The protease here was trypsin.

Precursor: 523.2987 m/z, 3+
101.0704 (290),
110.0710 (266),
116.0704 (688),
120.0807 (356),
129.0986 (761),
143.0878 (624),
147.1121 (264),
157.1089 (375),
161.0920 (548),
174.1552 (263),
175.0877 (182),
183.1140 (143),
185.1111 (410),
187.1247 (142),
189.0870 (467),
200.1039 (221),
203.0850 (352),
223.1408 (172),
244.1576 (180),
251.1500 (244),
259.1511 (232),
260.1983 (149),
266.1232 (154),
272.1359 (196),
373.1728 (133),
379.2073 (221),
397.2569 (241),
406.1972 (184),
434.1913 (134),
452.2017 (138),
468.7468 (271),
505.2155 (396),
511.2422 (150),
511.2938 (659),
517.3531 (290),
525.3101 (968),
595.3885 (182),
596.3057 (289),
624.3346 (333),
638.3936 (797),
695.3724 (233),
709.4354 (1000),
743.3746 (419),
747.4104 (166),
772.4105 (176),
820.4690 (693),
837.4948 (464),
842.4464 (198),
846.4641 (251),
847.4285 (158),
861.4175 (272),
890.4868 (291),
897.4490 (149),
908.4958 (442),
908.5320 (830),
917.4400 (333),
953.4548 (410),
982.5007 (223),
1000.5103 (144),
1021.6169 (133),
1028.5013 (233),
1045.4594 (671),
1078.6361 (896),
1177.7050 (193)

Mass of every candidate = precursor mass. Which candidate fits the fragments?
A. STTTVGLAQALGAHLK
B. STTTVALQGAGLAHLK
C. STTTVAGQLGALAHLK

A fits best.

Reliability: high, 99%
Assignments: 709.4354 (y7); 525.3101 (y5); 1078.6361 (y11); 908.5320 (y9); 638.3936 (y6); 820.4690 (y8-17); 161.0920 (a2); 189.0870 (b2); 837.4948 (y8); 101.0704 (Q immonium); 110.0710 (H immonium); 147.1121 (y1); 397.2569 (y3); 379.2073 (int. LGAH); 1177.7050 (y12); 266.1232 (int. GAH); 260.1983 (y2); 373.1728 (b4-18); 1021.6169 (y10)